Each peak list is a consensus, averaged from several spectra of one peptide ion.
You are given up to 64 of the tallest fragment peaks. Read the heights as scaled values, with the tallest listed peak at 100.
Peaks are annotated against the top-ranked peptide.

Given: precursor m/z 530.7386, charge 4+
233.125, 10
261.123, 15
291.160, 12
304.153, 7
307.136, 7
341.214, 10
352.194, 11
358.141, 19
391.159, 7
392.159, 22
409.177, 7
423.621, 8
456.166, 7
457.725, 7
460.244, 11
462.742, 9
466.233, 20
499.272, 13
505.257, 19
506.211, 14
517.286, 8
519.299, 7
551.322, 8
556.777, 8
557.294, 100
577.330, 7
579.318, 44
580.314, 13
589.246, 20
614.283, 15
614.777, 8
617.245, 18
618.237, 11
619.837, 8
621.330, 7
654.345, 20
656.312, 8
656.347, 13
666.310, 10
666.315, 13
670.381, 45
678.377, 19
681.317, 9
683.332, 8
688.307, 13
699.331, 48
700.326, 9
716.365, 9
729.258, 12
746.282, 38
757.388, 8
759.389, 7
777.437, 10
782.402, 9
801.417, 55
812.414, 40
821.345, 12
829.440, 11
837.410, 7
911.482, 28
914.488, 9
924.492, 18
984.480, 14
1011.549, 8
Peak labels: 358.141 [b3]; 499.272 [y4-H2O]; 517.286 [y4]; 556.777 [y9 2+]; 589.246 [a5]; 614.283 [y10 2+]; 614.777 [y10 2+ iso1]; 617.245 [b5]; 654.345 [y5]; 729.258 [b6-NH3]; 746.282 [b6]; 782.402 [y6]; 984.480 [y8]
Peptide call: YHGMQEFDQAMQHLEQK [confident]
Mods: none | Elemental formula: C91H134N26O29S2 | Bonds covered: 9 of 16 | Protein match: 1,4-alpha-glucan-branching enzyme 2, chloroplastic/amyloplastic (SBE1, Q08047) | Residues the ladder does not order: Y1-G3, M4-Q5, A10-M11, L14-K17

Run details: Sampled organism(s): Zea mays. Fragmentation mode: CID.